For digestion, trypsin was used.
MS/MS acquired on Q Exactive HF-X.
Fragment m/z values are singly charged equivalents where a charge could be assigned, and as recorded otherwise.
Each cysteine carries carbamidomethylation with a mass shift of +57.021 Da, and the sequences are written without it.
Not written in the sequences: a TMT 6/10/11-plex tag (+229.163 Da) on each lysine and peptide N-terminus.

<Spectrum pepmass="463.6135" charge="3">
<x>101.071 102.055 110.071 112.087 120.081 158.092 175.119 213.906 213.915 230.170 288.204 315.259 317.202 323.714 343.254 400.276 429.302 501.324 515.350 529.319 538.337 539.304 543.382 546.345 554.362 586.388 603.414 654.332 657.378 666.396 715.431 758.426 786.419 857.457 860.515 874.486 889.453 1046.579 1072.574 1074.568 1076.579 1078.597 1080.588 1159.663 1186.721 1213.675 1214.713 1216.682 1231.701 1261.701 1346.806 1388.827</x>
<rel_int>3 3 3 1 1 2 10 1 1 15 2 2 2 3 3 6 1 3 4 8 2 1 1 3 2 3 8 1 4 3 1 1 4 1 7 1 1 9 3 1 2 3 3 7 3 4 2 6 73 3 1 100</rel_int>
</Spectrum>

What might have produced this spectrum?
1) LGEQEAKR (99%)

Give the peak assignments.
ion	m/z
Q immonium	101.071
E immonium	102.055
R-NH3 immonium	112.087
y1-NH3	158.092
y1	175.119
cleaved tag	230.170
a1	315.259
b1	343.254
b2	400.276
a3	501.324
y2-NH3	515.350
b3	529.319
y3-NH3	586.388
y3	603.414
b4	657.378
y4-NH3	715.431
a5	758.426
b5	786.419
b6	857.457
y5	860.515
y7	1046.579
a7	1186.721
b7	1214.713
precursor	1388.827

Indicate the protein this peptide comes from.
Importin subunit alpha-5 (KPNA1, P52294), residues 453 to 460.

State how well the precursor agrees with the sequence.
Theory gives m/z 463.6136; the error is then -0.2 ppm.